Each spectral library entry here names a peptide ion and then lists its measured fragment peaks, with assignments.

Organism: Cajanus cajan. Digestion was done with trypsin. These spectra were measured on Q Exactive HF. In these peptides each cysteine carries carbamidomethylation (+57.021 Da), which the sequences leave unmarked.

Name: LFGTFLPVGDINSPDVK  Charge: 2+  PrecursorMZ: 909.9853
```text
130.065 [10]
132.081 [8]
159.092 [14]
199.108 [11]
211.144 [14] "internal LP"
215.140 [12]
233.165 [28] "a2"
246.182 [9] "y2"
261.160 [12] "b2"
274.140 [24]
288.135 [25]
369.177 [12] "internal PVGD"
401.217 [10] "b4-H2O"
458.262 [11] "y4"
659.339 [11] "y6"
693.306 [13]
772.421 [12] "y7"
895.449 [10]
937.425 [10]
944.474 [11] "y9"
1123.561 [9] "y11-NH3"
1140.590 [100] "y11"
1202.644 [15]
1217.541 [10]
1253.672 [27] "y12"
```
Reliability: secure

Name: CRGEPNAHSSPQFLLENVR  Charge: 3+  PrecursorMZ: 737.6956
```text
136.076 [11]
175.119 [19] "y1"
225.098 [5] "internal HS"
226.118 [18] "internal PQ"
357.653 [5] "b6++"
373.187 [6] "internal PQF"
388.230 [15] "y3"
393.172 [5] "b7++"
439.190 [14]
447.703 [26]
461.701 [21] "b8++"
482.214 [6]
491.219 [4]
496.210 [22] "b9-H2O++"
503.202 [24] "b4"
505.217 [24] "b9++"
517.272 [12] "y4"
525.732 [4]
539.331 [5]
539.727 [25] "b10-H2O++"
630.356 [18] "y5"
652.283 [4] "b12-H2O++"
661.290 [6] "b12++"
714.298 [28] "b6"
731.690 [11] "precursor-H2O+++"
734.824 [6] "b13++"
743.441 [21] "y6"
757.340 [51] "a7"
777.045 [4]
785.336 [94] "b7"
890.508 [39] "y7"
922.398 [11] "b8"
1001.534 [11] "y8-NH3"
1018.567 [11] "y8"
1068.469 [4] "a10"
1078.444 [6] "b10-H2O"
1096.456 [5] "b10"
1115.619 [100] "y9"
1202.652 [40] "y10"
1289.682 [58] "y11"
```
Reliability: secure

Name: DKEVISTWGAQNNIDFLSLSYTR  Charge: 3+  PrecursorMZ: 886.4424
```text
130.065 [3]
136.076 [5] "imm. Y"
159.092 [10] "imm. W"
175.119 [13] "y1"
199.072 [3]
201.124 [5] "internal IS"
222.003 [49]
226.118 [4] "b2-H2O"
228.135 [3] "internal NI"
229.119 [5] "internal EV"
244.129 [3] "b2"
259.140 [3] "y2-NH3"
302.579 [8]
312.156 [3]
340.126 [3]
357.153 [4] "internal QNN"
373.171 [3] "b3"
385.208 [3]
414.178 [3]
417.211 [3]
422.201 [3] "y3-NH3"
439.229 [4] "y3"
468.244 [3]
472.240 [17] "b4"
480.283 [3]
526.260 [17] "y4"
557.328 [4] "a5"
585.325 [10] "b5"
639.348 [20] "y5"
726.378 [64] "y6"
796.466 [3]
839.463 [36] "y7"
986.529 [37] "y8"
1010.735 [3]
1101.557 [100] "y9"
1214.641 [17] "y10"
1328.682 [5] "y11"
1442.730 [5] "y12"
1443.702 [4]
```
Reliability: secure

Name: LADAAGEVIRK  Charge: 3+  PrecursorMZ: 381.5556
```text
130.086 [4] "y1-NH3"
141.066 [19]
147.113 [9] "y1"
157.134 [29] "a2"
159.076 [49] "internal AD-CO"
175.119 [13]
183.149 [13]
185.129 [9] "b2"
187.071 [67] "internal AD"
197.128 [5]
211.144 [4]
213.087 [4]
223.230 [18]
223.244 [7]
230.114 [7]
240.097 [4]
258.108 [35] "internal ADA"
266.186 [11]
268.166 [18]
283.140 [4]
286.187 [8] "y2-NH3"
288.203 [11]
303.214 [7] "y2"
313.704 [6] "y5-H2O++"
351.219 [9] "y6++"
386.737 [17] "y7++"
387.271 [11]
416.299 [24] "y3"
422.255 [7] "y8++"
515.366 [33] "y4"
555.326 [4]
573.335 [36]
644.367 [9]
644.411 [12] "y5"
683.419 [4] "y6-H2O"
684.405 [8] "y6-NH3"
701.431 [100] "y6"
715.410 [4]
772.468 [57] "y7"
843.505 [14] "y8"
```
Reliability: secure

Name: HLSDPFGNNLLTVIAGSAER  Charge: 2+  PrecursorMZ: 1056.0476
```text
172.046 [6]
223.155 [46] "a2"
242.150 [9] "internal IAG"
251.150 [48] "b2"
290.161 [7]
387.133 [9]
453.210 [39] "b4"
590.291 [12] "y6"
703.376 [11] "y7"
786.487 [11]
786.569 [9]
903.489 [13] "y9"
1016.576 [12] "y10"
1029.061 [7]
1047.050 [11] "precursor-H2O++"
1129.660 [8] "y11"
1243.701 [7] "y12"
1357.745 [12] "y13"
1414.769 [11] "y14"
1640.866 [8] "y16-H2O"
1641.865 [9] "y16-NH3"
1658.889 [100] "y16"
1860.952 [48] "y18"
```
Reliability: secure

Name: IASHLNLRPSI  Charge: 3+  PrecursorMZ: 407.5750
```text
157.134 [6] "a2"
159.113 [11]
175.119 [4]
179.093 [5]
185.092 [5] "internal PS"
197.103 [5] "internal SH-CO"
207.087 [5] "internal SH-H2O"
208.072 [5]
222.758 [5]
222.772 [5]
223.155 [10] "internal HL-CO"
225.098 [27] "internal SH"
228.134 [6] "y4-NH3++"
234.135 [5]
248.114 [6]
251.150 [14] "internal HL"
260.114 [15]
278.125 [14] "internal ASH-H2O"
296.135 [27] "internal ASH"
316.186 [15] "y3"
338.182 [7] "internal SHL"
381.225 [5] "a4"
384.235 [8] "internal NLR"
409.219 [5] "b4"
418.740 [9]
444.281 [6]
472.288 [12] "y4"
475.282 [28] "y8++"
497.319 [10] "internal LNLR"
497.775 [4]
518.799 [6] "y9++"
554.316 [8] "y10++"
585.372 [15] "y5"
586.330 [12]
678.373 [5]
682.388 [5] "y6-NH3"
699.415 [100] "y6"
710.382 [6]
812.499 [98] "y7"
949.556 [8] "y8"
```
Reliability: secure